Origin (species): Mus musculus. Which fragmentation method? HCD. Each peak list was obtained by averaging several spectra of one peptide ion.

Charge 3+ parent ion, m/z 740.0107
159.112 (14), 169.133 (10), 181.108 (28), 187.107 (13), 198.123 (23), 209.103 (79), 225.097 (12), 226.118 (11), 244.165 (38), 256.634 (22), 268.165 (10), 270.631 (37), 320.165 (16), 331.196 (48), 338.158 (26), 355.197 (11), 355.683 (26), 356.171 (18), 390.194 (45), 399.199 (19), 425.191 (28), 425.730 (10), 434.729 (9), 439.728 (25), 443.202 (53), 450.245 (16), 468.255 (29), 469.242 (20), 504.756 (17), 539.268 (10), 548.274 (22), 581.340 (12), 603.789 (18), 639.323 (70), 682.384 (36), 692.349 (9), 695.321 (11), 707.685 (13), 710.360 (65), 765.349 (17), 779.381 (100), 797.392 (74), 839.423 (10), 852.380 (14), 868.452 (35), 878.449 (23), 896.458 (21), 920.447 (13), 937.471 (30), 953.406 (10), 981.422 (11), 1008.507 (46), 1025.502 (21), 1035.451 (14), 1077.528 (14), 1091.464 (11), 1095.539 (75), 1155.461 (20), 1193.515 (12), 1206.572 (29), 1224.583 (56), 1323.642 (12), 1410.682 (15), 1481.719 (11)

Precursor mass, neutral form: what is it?
2217.010 Da, from (m/z − 1.00728) × 3.

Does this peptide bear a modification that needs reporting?
Yes. Mods: phosphorylation on S13.

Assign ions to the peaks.
m/z 244.17: y2 +PK
m/z 331.20: y3 +S
m/z 468.26: y4 +H
m/z 581.34: y5 +L
m/z 682.38: y6 +T
m/z 868.45: y8 +GE
m/z 434.73: y8(2+)
m/z 1035.45: y9 +S(ph)
m/z 1193.52: y11 +SA
m/z 209.10: b2 +HA
m/z 356.17: b3 +F
m/z 443.20: b4 +S
m/z 270.63: b5(2+) +P
m/z 639.32: b6 +V
m/z 320.17: b6(2+)
m/z 710.36: b7 +A
m/z 355.68: b7(2+)
m/z 797.39: b8 +S
m/z 399.20: b8(2+)
m/z 896.46: b9 +V
m/z 1025.50: b10 +E
m/z 450.25: y4-H2O
m/z 226.12: y4-NH3(2+)
m/z 937.47: y9-H3PO4
m/z 469.24: y9-H3PO4(2+)
m/z 1008.51: y10-H3PO4
m/z 504.76: y10-H3PO4(2+)
m/z 1095.54: y11-H3PO4
m/z 548.27: y11-H3PO4(2+)
m/z 1224.58: y12-H3PO4
m/z 1323.64: y13-H3PO4
m/z 1410.68: y14-H3PO4
m/z 1481.72: y15-H3PO4
m/z 839.42: y17-H3PO4(2+)
m/z 338.16: b3-H2O
m/z 425.19: b4-H2O
m/z 692.35: b7-H2O
m/z 779.38: b8-H2O
m/z 390.19: b8-H2O(2+)
m/z 878.45: b9-H2O
m/z 439.73: b9-H2O(2+)
m/z 181.11: a2
m/z 159.11: internal-SV-CO
m/z 187.11: internal-SV
m/z 225.10: internal-HS
m/z 268.17: internal-PVA
m/z 355.20: internal-SPVA

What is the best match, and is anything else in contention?
HAFSPVASVESAS(ph)GETLHSPK
Conf.: very high

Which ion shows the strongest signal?
m/z 779.381 is labelled b8-H2O, which refers to the first 8 residues (HAFSPVAS), charge 1+ after loss of water.

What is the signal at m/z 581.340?
Assignment for m/z 581.340: y5, i.e. the last 5 residues (LHSPK), charge 1+.